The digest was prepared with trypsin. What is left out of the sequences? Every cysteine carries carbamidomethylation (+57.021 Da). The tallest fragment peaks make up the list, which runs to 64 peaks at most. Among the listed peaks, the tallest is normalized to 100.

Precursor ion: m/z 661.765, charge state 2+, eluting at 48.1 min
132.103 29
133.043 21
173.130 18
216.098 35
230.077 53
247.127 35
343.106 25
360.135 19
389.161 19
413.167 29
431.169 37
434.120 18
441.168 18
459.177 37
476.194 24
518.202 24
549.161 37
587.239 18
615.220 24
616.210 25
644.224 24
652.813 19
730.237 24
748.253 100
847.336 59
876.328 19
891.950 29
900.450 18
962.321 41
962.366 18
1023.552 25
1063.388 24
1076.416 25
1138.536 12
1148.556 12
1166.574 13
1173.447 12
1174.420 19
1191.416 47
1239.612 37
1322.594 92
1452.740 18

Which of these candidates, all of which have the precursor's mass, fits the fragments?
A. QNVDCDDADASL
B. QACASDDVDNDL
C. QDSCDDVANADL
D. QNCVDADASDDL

Answer: B

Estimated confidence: 0.99
What each peak is:
132.10	y1
247.13	y2
476.19	y4
360.14	b3
431.17	b4
518.20	b5
748.25	b7
847.34	b8
962.37	b9
1076.42	b10
1191.42	b11
459.18	y4-NH3
343.11	b3-NH3
413.17	b4-H2O
615.22	b6-H2O
616.21	b6-NH3
730.24	b7-H2O
230.08	internal-DN
133.04	Imm-C(cam)